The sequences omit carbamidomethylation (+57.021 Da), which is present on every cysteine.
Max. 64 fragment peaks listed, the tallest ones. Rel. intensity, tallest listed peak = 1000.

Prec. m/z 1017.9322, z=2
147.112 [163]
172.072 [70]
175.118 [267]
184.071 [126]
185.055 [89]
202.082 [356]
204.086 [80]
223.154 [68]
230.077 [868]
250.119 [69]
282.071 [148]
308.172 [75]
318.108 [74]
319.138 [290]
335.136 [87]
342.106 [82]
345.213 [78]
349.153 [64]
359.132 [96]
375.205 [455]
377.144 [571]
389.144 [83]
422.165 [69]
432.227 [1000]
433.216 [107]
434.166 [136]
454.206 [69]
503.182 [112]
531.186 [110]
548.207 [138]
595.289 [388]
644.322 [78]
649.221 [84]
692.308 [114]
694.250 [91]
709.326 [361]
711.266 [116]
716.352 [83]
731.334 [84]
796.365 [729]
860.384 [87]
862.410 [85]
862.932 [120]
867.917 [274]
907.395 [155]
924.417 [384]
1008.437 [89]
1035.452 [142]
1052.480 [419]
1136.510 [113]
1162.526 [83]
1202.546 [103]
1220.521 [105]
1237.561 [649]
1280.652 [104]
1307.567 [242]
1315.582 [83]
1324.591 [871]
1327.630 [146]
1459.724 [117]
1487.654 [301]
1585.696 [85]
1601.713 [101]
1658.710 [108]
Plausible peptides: {"NDFGNYSGQQQSNYGPMK": "very high, 99%"}
Mods: none | Monoisotopic mass: 2033.8538 Da | Mass error: -1.9 ppm | Protein's organism: Homo sapiens | Measured neutral mass: 2033.850 Da | Residues whose order the peaks leave open: N1-D2, G8-Q9, P16-M17
Fragment matches:
147.112 [163] <y1>
172.072 [70] <GN internal>
175.118 [267] <?>
184.071 [126] <?>
185.055 [89] <?>
202.082 [356] <a2>
204.086 [80] <?>
223.154 [68] <?>
230.077 [868] <b2>
250.119 [69] <?>
282.071 [148] <?>
308.172 [75] <?>
318.108 [74] <?>
319.138 [290] <FGN internal>
335.136 [87] <GNY internal>
342.106 [82] <?>
345.213 [78] <?>
349.153 [64] <a3>
359.132 [96] <b3-H2O>
375.205 [455] <y3>
377.144 [571] <b3>
389.144 [83] <?>
422.165 [69] <GNYS internal>
432.227 [1000] <y4>
433.216 [107] <?>
434.166 [136] <b4>
454.206 [69] <?>
503.182 [112] <?>
531.186 [110] <b5-NH3>
548.207 [138] <b5>
595.289 [388] <y5>
644.322 [78] <?>
649.221 [84] <?>
692.308 [114] <y6-NH3>
694.250 [91] <b6-NH3>
709.326 [361] <y6>
711.266 [116] <b6>
716.352 [83] <?>
731.334 [84] <?>
796.365 [729] <y7>
860.384 [87] <?>
862.410 [85] <?>
862.932 [120] <?>
867.917 [274] <?>
907.395 [155] <y8-NH3>
924.417 [384] <y8>
1008.437 [89] <?>
1035.452 [142] <y9-NH3>
1052.480 [419] <y9>
1136.510 [113] <?>
1162.526 [83] <y10-H2O>
1202.546 [103] <?>
1220.521 [105] <y11-NH3>
1237.561 [649] <y11>
1280.652 [104] <?>
1307.567 [242] <y12-NH3>
1315.582 [83] <?>
1324.591 [871] <y12>
1327.630 [146] <?>
1459.724 [117] <?>
1487.654 [301] <y13>
1585.696 [85] <?>
1601.713 [101] <?>
1658.710 [108] <y15>

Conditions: This one is from Homo sapiens. Proteomic study of a single rheumatoid arthritis patient with inadequate response to DMARDs, sampled before and after 4 months of IL6 receptor inhibition with tocilizumab. Five leukocyte populations (CD14, CD4, CD8, CD19, CD56) were isolated by positive enrichment and profiled, with three replicate runs per population and time point. Sample conditions: clinical group: rheumatoid arthritis; material: CD14+ monocytes; treatment: tocilizumab; time: 4 months; method: LC-MS/MS Q Exactive. Fragmentation type: HCD.